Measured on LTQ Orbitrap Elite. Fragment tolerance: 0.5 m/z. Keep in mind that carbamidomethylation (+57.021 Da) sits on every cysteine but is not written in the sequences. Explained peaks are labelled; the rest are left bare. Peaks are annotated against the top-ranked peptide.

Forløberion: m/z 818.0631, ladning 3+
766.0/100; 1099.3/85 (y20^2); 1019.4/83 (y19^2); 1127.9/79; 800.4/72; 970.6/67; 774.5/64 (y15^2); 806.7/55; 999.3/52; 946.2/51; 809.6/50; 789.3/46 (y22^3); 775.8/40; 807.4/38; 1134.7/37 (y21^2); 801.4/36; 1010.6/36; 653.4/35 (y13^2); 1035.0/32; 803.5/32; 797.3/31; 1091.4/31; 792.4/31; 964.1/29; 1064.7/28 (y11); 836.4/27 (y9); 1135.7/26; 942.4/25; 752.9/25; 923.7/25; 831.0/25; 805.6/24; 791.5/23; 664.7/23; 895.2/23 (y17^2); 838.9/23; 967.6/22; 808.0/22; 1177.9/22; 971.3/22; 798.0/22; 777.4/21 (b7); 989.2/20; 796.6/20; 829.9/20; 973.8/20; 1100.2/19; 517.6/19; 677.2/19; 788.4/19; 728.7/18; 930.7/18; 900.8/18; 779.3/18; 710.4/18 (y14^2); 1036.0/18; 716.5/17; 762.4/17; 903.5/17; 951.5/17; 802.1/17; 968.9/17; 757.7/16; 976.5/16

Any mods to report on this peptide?
None to report.

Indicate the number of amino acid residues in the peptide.
23 residues.

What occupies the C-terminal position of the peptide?
Lysine (K)

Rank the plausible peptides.
SPACFTLQELKLNNCGMGIGGGK [confident, 99%]